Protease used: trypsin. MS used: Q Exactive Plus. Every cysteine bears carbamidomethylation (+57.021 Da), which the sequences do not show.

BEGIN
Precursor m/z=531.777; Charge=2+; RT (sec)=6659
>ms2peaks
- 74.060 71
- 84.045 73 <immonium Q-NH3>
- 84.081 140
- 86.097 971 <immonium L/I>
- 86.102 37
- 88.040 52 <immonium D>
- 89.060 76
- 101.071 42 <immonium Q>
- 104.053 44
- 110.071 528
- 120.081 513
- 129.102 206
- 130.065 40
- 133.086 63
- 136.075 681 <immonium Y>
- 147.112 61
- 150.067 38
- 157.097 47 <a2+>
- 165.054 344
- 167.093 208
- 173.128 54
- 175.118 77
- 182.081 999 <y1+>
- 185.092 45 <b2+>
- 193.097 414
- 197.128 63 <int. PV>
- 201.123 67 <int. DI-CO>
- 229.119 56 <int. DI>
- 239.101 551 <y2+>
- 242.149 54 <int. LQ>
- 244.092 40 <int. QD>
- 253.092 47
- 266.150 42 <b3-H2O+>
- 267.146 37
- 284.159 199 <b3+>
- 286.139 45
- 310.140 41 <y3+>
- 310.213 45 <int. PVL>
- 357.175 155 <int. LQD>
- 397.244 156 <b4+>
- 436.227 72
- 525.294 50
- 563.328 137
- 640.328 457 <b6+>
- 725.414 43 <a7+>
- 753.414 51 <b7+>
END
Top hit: SPVLQDIAGY (99%)
Chemical formula: C48H75N11O16; Intensity explained: 60%; Neutral mass: 1061.539 Da; Peptide ends: one end was not made by the enzyme